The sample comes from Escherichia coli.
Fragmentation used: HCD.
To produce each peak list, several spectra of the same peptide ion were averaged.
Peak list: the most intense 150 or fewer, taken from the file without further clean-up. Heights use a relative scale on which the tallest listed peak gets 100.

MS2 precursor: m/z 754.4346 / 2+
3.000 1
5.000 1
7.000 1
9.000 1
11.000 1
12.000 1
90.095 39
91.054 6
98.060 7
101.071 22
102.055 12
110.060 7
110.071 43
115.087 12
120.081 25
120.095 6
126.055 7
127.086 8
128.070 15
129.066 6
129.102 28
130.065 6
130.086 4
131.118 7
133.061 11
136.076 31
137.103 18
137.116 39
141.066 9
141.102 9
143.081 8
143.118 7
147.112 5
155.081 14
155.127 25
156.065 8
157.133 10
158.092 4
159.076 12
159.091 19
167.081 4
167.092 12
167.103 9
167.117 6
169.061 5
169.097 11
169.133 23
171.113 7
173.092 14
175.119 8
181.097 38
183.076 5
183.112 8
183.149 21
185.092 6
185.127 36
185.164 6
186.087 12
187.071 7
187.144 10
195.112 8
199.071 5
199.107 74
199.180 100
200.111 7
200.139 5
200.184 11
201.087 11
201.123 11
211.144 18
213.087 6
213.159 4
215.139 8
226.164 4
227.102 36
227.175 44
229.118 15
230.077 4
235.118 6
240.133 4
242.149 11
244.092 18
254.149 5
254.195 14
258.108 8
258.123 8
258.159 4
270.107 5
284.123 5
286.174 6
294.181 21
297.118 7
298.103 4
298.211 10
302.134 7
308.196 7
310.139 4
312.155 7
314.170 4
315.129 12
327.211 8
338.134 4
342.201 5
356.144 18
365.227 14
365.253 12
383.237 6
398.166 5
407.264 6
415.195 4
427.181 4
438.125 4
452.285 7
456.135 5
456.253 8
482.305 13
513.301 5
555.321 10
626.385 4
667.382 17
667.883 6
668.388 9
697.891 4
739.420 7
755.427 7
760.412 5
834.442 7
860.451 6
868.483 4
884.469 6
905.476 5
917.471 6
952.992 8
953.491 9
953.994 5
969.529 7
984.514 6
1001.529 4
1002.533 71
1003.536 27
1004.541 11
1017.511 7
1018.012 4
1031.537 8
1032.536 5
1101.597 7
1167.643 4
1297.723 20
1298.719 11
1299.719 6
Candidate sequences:
1. LPPVVPAGPNNPLGR(+10.01) (prob. 90%)
PTMs: a heavy SILAC label on R15
Molecular formula: C62[13C]6H112N16[15N]4O18
Explained intensity: 16%
Bonds covered: 10 of 14
Order not shown by the fragments: G8-N11, P12-L13
Peak annotations:
- 185.127: y1 +R(+10.01)
- 242.149: y2 +G
- 452.285: y4 +PL
- 834.442: y8
- 905.476: y9 +A
- 1002.533: y10 +P
- 1101.597: y11 +V
- 1297.723: y13 +PV
- 697.891: y14^2+ +P
- 211.144: b2 +LP
- 308.196: b3 +P
- 407.264: b4 +V
- 167.117: y1-H2O
- 183.149: a2
- 1003.536: y10 M+1
- 1004.541: y10 M+2
- 1298.719: y13 M+1
- 1299.719: y13 M+2